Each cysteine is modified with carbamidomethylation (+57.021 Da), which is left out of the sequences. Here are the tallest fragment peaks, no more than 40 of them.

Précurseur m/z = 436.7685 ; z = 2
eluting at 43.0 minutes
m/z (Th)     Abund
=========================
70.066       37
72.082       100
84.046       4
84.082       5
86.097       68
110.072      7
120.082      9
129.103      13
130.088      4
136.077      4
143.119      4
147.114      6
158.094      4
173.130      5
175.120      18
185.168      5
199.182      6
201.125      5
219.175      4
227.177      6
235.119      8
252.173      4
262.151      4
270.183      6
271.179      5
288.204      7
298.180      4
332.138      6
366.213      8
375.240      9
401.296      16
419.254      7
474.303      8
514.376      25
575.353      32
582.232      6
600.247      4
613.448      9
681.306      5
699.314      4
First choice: IPSTVLSR
Estimated confidence: 0.98
Close rivals: none
Modified residues: none
Calculated mass: 871.5127 Da
Precursor mass error: +11.1 ppm
Protein match: Lysophosphatidic acid receptor 3 (LPAR3, Q9UBY5)
Position in protein: 323-330
Species: Homo sapiens
Residues the ladder does not order: I1-S3
Interpreted peaks:
mz,ion
70.066,imm(P)
72.082,imm(V)
86.097,imm(L/I)
158.094,y1-NH3
173.130,internal TV-CO
175.120,y1
201.125,internal TV
262.151,y2
270.183,a3
298.180,b3
375.240,y3
474.303,y4
575.353,y5

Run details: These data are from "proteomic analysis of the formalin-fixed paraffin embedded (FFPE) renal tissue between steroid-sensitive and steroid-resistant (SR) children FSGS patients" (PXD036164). Derived from Homo sapiens. FFPE sections deparaffinized (xylene, ethanol series), lysed/reduced/alkylated at 99°C, trypsin digested, C18 desalted; EASY-nLC 1200 C18 75 min gradient on Q Exactive HF-X, DDA, HCD. Sample details: material: kidney biopsy, formalin-fixed paraffin-embedded; clinical group: focal segmental glomerulosclerosis (children). For digestion, trypsin was used. Fragmented using HCD.